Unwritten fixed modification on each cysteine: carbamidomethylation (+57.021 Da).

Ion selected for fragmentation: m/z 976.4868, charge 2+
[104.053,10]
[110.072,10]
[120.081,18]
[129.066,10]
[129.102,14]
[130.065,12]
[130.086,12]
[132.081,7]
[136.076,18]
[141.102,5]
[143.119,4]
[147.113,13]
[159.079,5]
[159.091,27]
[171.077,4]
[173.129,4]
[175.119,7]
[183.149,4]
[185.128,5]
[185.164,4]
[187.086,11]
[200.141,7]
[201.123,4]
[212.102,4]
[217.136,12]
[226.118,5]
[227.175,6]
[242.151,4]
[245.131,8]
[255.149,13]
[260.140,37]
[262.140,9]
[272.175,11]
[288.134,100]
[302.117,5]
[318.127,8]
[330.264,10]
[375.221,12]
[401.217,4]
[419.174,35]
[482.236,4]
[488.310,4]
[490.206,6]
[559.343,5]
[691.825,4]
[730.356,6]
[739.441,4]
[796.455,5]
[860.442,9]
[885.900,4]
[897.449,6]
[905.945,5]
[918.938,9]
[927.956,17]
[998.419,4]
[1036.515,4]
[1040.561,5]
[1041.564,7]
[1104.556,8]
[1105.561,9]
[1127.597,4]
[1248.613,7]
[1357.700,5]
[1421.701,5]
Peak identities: 104.05 (immonium M); 120.08 (immonium F); 129.10 (y1-H2O); 130.09 (y1-NH3); 147.11 (y1); 159.09 (immonium W); 185.13 (int. IA); 217.14 (int. MI-CO); 227.18 (int. IL); 245.13 (int. MI); 260.14 (a2); 262.14 (y2); 288.13 (b2); 302.12 (int. GPM(+15.99)); 318.13 (int. WM); 375.22 (y3); 419.17 (b3); 488.31 (y4); 559.34 (y5); 796.46 (y8-CH4SO); 860.44 (y8); 1104.56 (y10); 1105.56 (y10 isotope); 1248.61 (y12)
Peptide candidates:
* TWMIATGSPFGPM(+15.99)AILDK	0.99
Modified residues: oxidation on M13
Precursor mass error: +0.4 ppm
Share of listed intensity explained: 59%
Cleavages seen: 10 of 17
Neutral mass: 1950.959 Da

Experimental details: The sample was digested using trypsin. The fragmentation method was HCD, and the measurements were made on Q Exactive.